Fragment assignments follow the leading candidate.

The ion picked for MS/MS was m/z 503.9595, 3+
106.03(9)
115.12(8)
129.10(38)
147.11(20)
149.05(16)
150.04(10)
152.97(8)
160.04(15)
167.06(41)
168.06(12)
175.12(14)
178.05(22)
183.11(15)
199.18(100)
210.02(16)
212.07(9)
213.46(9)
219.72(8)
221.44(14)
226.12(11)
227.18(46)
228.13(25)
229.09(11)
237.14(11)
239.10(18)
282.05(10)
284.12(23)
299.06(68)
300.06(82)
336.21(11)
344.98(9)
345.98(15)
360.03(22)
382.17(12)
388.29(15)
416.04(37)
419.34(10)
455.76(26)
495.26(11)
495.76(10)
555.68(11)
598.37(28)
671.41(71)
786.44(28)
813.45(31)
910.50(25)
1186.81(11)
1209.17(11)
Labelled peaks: 147.11 y1; 388.29 y3; 671.41 y6; 336.21 y6^2; 786.44 y7; 227.18 b2; 129.10 y1-H2O; 199.18 a2; 284.12 internal DPA
Top candidate: LLLNNGVDPADLKK
ID confidence: good, 90%
PTMs: none; Elemental formula: C67H116N18O21; Monoisotopic mass: 1508.8562 Da; Intensity explained: 33%; Bond coverage: 5 of 13; Protein match: Pyruvate dehydrogenase E1 component subunit alpha (CHLRE_07g337650v5, A0A2K3DKC3); Location: 324-337; Neutral mass: 1508.857 Da

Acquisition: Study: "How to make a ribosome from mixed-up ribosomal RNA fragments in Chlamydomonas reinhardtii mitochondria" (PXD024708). Species sampled: Chlamydomonas reinhardtii. The proteins were cleaved with trypsin. These spectra were measured on Q Exactive.